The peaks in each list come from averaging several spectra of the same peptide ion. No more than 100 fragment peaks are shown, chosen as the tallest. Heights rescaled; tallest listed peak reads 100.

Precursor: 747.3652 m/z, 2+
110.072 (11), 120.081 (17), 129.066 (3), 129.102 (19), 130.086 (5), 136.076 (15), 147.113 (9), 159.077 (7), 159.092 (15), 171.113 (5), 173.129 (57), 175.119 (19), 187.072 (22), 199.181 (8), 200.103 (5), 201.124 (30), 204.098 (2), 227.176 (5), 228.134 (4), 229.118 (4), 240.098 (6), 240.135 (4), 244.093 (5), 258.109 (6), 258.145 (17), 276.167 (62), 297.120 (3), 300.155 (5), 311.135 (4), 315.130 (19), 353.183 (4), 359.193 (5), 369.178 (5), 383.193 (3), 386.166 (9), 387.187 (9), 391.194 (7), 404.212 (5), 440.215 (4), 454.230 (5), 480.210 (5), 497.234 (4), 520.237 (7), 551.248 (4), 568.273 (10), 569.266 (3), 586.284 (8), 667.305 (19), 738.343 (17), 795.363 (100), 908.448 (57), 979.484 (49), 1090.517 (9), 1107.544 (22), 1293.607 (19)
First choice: SLGEQALGAFEDTR 99%
Calculated mass: 1492.7158 Da | Share of listed intensity explained: 83% | Protein: Type I restriction enzyme EcoKI endonuclease subunit (hsdR, P08956) | Location: 505-518 | Order not fixed by the main ion series: S1-L2
Peaks accounted for:
* 120.081 = imm F
* 129.066 = int(GA)
* 159.077 = int(GE-CO)
* 171.113 = int(LG)
* 173.129 = a2
* 175.119 = y1
* 187.072 = int(GE)
* 200.103 = int(QA)
* 201.124 = b2
* 240.098 = int(EQ-H2O)
* 240.135 = b3-H2O
* 258.109 = int(EQ)
* 258.145 = b3
* 276.167 = y2
* 297.120 = int(GEQ-H2O)
* 300.155 = int(LGE)
* 315.130 = int(GEQ)
* 359.193 = a4
* 369.178 = b4-H2O
* 386.166 = int(GEQA)
* 387.187 = b4
* 391.194 = y3
* 497.234 = b5-H2O
* 520.237 = y4
* 568.273 = b6-H2O
* 569.266 = b6-H2O isotope
* 586.284 = b6
* 667.305 = y5
* 738.343 = y6
* 795.363 = y7
* 908.448 = y8
* 979.484 = y9
* 1090.517 = y10-NH3
* 1107.544 = y10
* 1293.607 = y12

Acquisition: The origin of the sample is Escherichia coli. The peptide ions were fragmented by HCD.